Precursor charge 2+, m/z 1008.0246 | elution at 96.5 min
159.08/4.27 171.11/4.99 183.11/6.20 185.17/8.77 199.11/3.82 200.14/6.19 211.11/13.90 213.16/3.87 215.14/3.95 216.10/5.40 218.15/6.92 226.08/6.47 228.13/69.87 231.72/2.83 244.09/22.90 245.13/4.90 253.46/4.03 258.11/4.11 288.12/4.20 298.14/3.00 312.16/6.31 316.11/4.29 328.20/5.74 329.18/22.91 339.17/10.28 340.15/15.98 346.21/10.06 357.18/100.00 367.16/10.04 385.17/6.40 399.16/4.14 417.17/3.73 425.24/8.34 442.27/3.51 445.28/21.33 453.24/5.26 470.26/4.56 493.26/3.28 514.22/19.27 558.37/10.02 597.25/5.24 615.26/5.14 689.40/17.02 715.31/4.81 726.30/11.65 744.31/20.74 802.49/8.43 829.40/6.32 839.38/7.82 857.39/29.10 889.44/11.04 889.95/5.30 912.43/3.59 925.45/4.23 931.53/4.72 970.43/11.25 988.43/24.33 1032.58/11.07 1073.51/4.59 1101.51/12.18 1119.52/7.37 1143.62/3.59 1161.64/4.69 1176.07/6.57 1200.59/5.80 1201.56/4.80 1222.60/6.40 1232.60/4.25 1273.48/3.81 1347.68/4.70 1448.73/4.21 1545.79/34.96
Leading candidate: INELPTE[Carbamidomethyl]ETEIMIVQAK (75%) / something else (25%)
Neutral mass: 2014.035 Da
Labelled peaks:
  357.18 b3
  228.13 b2
  1545.79 y13
  329.18 a3
  244.09 int(NE)
  445.28 y4
  744.31 int(PTE[Carbamidomethyl]ETE)
  514.22 int(PTE[Carbamidomethyl]E)
  689.40 y6
  340.15 b3-NH3
  211.11 b2-NH3
  1032.58 y9
  339.17 b3-H2O
  346.21 y3
  367.16 int(PTE[Carbamidomethyl]-H2O)
  558.37 y5
  185.17 int(IV-CO)
  802.49 y7
  218.15 y2
  226.08 int(NE-H2O)
  385.17 int(PTE[Carbamidomethyl])
  200.14 a2
  328.20 y3-H2O
  216.10 int(NE-CO)
  453.24 b4-NH3
  615.26 int(PTE[Carbamidomethyl]ET)
  171.11 int(PT-CO)
  245.13 int(IM)
  931.53 y8
  1347.68 y11
  470.26 b4
  316.11 int(E[Carbamidomethyl]E)
  1448.73 y12
  288.12 int(TE[Carbamidomethyl])
  213.16 int(IV)
  199.11 int(PT)
  1143.62 y10-H2O
  442.27 a4

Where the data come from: Sample: Homo sapiens. Recorded for this sample: strain: HEK293T; material: Myc-BRD4 immunoprecipitate gel band; genotype: overexpression of Myc-BRD4. Proteolytic enzyme: trypsin. Fragmentation by HCD; spectra measured on Orbitrap Fusion Lumos.